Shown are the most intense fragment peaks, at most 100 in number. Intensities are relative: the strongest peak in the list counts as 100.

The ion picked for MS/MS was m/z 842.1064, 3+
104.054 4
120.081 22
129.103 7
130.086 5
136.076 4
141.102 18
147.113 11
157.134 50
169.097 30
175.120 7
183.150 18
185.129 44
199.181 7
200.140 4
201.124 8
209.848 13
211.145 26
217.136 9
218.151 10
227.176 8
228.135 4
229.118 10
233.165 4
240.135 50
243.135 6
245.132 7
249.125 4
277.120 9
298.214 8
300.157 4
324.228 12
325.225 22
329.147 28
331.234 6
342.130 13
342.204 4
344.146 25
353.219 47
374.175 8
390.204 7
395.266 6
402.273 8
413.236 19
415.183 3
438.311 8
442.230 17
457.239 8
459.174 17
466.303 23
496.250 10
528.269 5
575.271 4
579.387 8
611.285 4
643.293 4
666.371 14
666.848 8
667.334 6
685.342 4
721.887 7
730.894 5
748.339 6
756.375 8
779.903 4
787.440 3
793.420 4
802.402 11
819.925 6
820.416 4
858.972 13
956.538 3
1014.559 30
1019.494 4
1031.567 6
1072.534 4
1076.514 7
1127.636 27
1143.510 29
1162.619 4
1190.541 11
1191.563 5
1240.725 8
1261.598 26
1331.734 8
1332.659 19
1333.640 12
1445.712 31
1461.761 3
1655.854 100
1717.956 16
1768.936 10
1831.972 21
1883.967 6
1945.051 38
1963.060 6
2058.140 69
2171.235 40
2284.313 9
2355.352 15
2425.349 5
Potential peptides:
- ALLDDLDIPIIAANGGTIHDTGYR: firm
Mods: none; Formula: C111H178N30O37; Bonds covered: 16 of 23; Source protein: 5-amino-6-(5-phospho-D-ribitylamino)uracil phosphatase YwtE (ywtE, P96741); Protein positions: 50-73; Species: Bacillus subtilis; Order not fixed by the main ion series: A1-L2, I11-A12, A13-N14, G16-I18, T21-Y23
Peak identities: imm Y 136.08, a2 157.13, y1 175.12, b2 185.13, b3 298.21, internal-IPI 324.23, internal-LLD 342.20, internal-LDD 344.15, internal-PIIA 395.27, b4 413.24, internal-DDLD 459.17, internal-PIIAA 466.30, y4 496.25, b5 528.27, y5 611.29, y6 748.34, b7 756.38, y15 2+ 779.90, y16-NH3 2+ 819.93, y9 1019.49, y10 1076.51, y12 1261.60, y14 1445.71, y16 1655.85, y17 1768.94, y18 1883.97

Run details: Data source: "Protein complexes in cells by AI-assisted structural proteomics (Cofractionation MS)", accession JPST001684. organism=Bacillus subtilis subsp. subtilis str. 168. The sample: strain: 168. Proteins were subjected to digestion with trypsin. Acquired on Q Exactive.